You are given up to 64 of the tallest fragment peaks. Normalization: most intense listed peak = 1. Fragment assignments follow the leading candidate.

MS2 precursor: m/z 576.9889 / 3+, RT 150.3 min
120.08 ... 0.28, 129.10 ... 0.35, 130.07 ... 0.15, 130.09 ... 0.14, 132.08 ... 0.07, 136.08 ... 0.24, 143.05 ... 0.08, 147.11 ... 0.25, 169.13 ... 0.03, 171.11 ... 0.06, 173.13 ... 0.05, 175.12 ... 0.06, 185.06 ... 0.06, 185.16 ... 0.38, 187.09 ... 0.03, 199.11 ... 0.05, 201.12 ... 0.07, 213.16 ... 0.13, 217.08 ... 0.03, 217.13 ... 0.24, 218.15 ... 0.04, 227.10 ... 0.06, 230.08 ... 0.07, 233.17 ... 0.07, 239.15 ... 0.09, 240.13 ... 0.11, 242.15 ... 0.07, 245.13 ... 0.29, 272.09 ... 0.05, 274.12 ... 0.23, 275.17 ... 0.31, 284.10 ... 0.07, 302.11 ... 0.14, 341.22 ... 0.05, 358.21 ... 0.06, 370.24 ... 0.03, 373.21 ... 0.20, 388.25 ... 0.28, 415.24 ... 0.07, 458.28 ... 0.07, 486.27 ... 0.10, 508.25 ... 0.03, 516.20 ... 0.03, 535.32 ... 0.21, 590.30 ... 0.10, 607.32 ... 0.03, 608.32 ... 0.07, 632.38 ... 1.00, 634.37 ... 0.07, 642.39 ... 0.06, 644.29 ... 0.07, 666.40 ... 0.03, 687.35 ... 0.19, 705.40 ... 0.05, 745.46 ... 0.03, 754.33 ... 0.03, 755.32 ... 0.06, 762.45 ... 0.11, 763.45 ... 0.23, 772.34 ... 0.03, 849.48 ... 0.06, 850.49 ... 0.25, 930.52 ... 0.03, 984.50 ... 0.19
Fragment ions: 120.08 imm. F, 129.10 y1-H2O, 130.09 y1-NH3, 147.11 y1, 171.11 internal GL, 185.16 a2, 201.12 y2-NH3, 213.16 b2, 217.13 internal PF-CO, 218.15 y2, 242.15 internal LQ, 245.13 internal PF, 275.17 y3, 341.22 b3, 358.21 internal LPF, 370.24 y4-H2O, 388.25 y4, 415.24 internal GLPF, 486.27 internal PFIGA, 535.32 y5, 632.38 y6, 745.46 y7, 984.50 b9
Likeliest peptide: VLQKLDDDGLPFIGAK
Reliability: very high
PTMs: none | Molecular formula: C79H129N19O24 | Error: -0.5 ppm

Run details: This sample is of Homo sapiens origin. Sample details: material: cell line; strain: OVCAR5. The digestion used trypsin. Spectra were acquired by HCD fragmentation.